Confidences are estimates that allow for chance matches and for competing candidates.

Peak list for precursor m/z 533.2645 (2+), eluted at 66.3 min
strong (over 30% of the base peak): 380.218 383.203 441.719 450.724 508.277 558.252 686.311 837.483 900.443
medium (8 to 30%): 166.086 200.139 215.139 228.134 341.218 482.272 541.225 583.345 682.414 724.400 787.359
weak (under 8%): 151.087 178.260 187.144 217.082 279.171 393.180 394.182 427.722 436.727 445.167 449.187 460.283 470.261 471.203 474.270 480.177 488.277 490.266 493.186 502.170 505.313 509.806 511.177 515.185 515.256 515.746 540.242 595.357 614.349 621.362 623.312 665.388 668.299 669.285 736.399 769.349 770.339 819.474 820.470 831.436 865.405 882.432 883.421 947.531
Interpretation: SENNIQTIF (very high)
Chemical formula: C46H72N12O17
Calculated monoisotopic mass: 1064.5138 Da
Mass error: +0.6 ppm
Intensity explained: 56%
Bond coverage: 6 of 8
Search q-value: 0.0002
Protein's organism: Homo sapiens
Observed mass: 1064.514 Da
Ion assignments: b5 = 558.252 | y4 = 508.277 | b8 = 900.443 | b6 = 686.311 | y3 = 380.218 | int NI-CO = 200.139 | y1 = 166.086 | int NI = 228.134 | b5-NH3 = 541.225 | b7 = 787.359 | int TI = 215.139 | b8-NH3 = 883.421 | b8-H2O = 882.432 | int TI-CO = 187.144 | b7-H2O = 769.349 | b6-NH3 = 669.285 | b4 = 445.167 | y5 = 621.362 | y4-H2O = 490.266 | y2 = 279.171 | y7-H2O = 831.436 | b2 = 217.082 | b5-H2O = 540.242 | b7-NH3 = 770.339 | b6-H2O = 668.299

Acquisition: Sample: Homo sapiens. The sample: material: brain tumor tissue; clinical group: medulloblastoma; extract: HLA class I immunoprecipitation (W6/32). Which protease was used? None; the peptides were measured undigested. The measurements used Orbitrap Fusion Lumos as the mass spectrometer and CID for fragmentation.